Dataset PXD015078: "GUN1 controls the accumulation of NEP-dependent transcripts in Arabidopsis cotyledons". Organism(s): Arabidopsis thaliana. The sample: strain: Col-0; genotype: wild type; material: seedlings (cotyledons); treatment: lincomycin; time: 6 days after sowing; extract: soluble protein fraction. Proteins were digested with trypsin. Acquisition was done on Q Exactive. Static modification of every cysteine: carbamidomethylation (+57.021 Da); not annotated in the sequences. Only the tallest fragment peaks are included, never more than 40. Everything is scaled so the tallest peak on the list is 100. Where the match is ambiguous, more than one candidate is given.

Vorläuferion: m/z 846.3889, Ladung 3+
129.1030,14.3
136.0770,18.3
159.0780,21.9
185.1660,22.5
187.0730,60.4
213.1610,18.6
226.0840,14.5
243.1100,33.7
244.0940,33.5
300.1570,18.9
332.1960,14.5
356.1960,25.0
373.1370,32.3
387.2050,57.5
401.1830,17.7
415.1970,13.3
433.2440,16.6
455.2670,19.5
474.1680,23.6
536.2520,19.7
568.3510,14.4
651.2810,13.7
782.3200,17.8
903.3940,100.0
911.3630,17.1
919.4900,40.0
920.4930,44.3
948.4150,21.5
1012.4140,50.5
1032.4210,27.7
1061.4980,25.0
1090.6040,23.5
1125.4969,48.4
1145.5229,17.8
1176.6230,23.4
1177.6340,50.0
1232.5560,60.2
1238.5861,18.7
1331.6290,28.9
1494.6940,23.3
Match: DAGELAENATAYVSLEPCNHYGR (0.90)
PTMs: only the fixed ones | Formula: C107H161N31O39S | Calculated mass: 2536.1289 Da | Mass error: +6.3 ppm | Neutral mass: 2536.145 Da | Residues whose order the peaks leave open: D1-A2, L5-A11, L15-E16, P17-R23
Ion assignments:
mz,ion
136.0770,imm(Y)
159.0780,a2
187.0730,b2
226.0840,b3-H2O
244.0940,b3
300.1570,internal GEL
373.1370,b4
903.3940,y7
1145.5229,y9
1232.5560,y10
1331.6290,y11
1494.6940,y12